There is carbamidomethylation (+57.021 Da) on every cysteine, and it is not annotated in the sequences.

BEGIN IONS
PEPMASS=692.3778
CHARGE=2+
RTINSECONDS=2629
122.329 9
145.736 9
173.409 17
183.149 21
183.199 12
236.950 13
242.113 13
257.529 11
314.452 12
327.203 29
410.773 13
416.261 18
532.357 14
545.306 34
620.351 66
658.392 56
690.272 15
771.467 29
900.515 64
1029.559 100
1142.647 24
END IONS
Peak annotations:
- 416.261: y3
- 545.306: y4
- 658.392: y5
- 771.467: y6
- 900.515: y7
- 1029.559: y8
- 1142.647: y9
- 620.351: y10++
- 242.113: b3
Likeliest peptide: SGPIEQ[Deamidated]LIEQLR
Estimated confidence: firm, 99%
Alternative assignments: none close
Mods: deamidation on Q6 | Calculated monoisotopic mass: 1382.7405 Da | Share of listed intensity explained: 70% | Backbone bonds with an ion: 8 of 11 | Protein: N-acetylglucosaminyl-diphospho-decaprenol L-rhamnosyltransferase (wbbL2, A0A0D8FXV2) | Protein positions: 14-25 | Organism: Ferrimicrobium acidiphilum | Neutral mass: 1382.741 Da | Order not fixed by the main ion series: S1-G2, Q10-R12

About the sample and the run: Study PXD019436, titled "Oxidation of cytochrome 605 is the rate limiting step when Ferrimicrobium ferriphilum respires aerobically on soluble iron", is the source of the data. The sample was taken from Ferrimicrobium acidiphilum DSM 19497. Experimental condition: strain: DSM 19497; material: cells. The digestion used trypsin. Spectra were recorded on Orbitrap Fusion using HCD fragmentation.